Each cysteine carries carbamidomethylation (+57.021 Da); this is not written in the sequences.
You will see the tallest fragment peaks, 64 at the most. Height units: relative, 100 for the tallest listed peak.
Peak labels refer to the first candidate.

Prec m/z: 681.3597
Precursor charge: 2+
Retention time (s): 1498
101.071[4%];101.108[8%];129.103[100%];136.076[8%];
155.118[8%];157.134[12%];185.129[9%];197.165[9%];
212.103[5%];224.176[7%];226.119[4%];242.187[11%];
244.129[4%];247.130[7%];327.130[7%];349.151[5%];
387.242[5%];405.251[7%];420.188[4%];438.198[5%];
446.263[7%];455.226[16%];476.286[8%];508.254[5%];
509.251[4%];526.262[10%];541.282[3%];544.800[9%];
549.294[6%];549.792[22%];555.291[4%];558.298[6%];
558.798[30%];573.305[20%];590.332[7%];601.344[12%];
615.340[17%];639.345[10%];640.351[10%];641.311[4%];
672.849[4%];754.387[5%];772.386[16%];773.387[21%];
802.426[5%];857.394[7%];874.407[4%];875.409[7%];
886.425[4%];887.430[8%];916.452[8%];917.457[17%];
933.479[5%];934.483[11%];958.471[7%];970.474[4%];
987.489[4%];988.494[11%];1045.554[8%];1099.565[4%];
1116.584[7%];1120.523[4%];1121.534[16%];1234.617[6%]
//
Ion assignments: a1 = 101.11, imm Y = 136.08, b2-H2O = 224.18, b2 = 242.19, y2 = 247.13, int PND = 327.13, int YAN = 349.15, b3-H2O = 387.24, b3 = 405.25, y4 = 446.26, int PNDK = 455.23, b4 = 476.29, int PNDKA = 526.26, b10-H2O 2+ = 549.29, b10 2+ = 558.30, b5-NH3 = 573.31, b5 = 590.33, int PNDKAL = 639.35, prec-NH3 2+ = 672.85, y7 = 772.39, y8 = 886.43, b8 = 916.45, y10 = 1120.52
Ranked matches: {"KLYANPNDKALD": 0.98}
PTMs: none
Calculated mass: 1360.6987 Da
Cleavages seen: 6 of 11
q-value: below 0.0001
Observed mass: 1360.705 Da
Order taken from the database: K1-L2, P6-D8, K9-A10, L11-D12

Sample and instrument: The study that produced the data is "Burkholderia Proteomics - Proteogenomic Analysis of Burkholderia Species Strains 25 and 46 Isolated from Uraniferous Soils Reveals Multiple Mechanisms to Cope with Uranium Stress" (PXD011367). Taxonomy: Burkholderia sp. H5.7(2011). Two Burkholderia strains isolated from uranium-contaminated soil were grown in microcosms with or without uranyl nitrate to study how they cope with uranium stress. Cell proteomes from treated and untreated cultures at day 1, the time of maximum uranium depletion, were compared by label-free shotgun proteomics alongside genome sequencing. Sample details: strain: SRS-46; genome: SAMN08567954; material: cells; treatment: untreated (no uranium); dose: 0 µM uranium; time: 1 day; medium: 4 M medium with 0.04% yeast extract. The proteins had been digested by trypsin. Instrument of acquisition: Q Exactive.